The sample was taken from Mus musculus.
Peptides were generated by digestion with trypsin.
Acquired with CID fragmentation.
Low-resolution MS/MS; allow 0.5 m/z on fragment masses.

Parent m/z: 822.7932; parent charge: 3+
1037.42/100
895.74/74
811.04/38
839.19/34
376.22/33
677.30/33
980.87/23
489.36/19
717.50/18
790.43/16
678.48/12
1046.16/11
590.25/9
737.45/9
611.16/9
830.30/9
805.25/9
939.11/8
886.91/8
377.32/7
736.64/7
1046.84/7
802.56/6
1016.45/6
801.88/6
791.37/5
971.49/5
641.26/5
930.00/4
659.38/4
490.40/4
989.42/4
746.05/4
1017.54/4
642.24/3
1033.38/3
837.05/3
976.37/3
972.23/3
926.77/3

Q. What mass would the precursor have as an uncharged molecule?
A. Mass (neutral) 2465.358 Da, computed as (m/z − 1.00728) × 3.

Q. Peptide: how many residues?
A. The peptide has 18 residues.

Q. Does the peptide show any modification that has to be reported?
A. Reportable modification: yes; a TMT 6/10/11-plex tag on the N-terminus and a TMT 6/10/11-plex tag on K18.

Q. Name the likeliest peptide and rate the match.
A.
* (tmt)-VIEAFNIDSNTGWISTLK(tmt), 0.99

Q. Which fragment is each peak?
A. 376.22: y1, 377.32: y1 isotope, 489.36: y2, 490.40: y2 isotope, 590.25: y3, 677.30: y4, 678.48: y4 isotope, 717.50: b11^2, 790.43: y5, 791.37: y5 isotope, 839.19: b13^2 or y13^2, 895.74: b14^2, 930.00: b15-18^2, 939.11: b15^2, 976.37: y6, 980.87: b16-18^2 or b16-17^2, 989.42: b16^2, 1033.38: y7, 1046.16: b17^2

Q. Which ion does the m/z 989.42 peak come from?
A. You are looking at b16^2 at m/z 989.42, which corresponds to the first 16 residues (VIEAFNIDSNTGWIST), charge 2+.

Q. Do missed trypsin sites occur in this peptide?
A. No site was missed.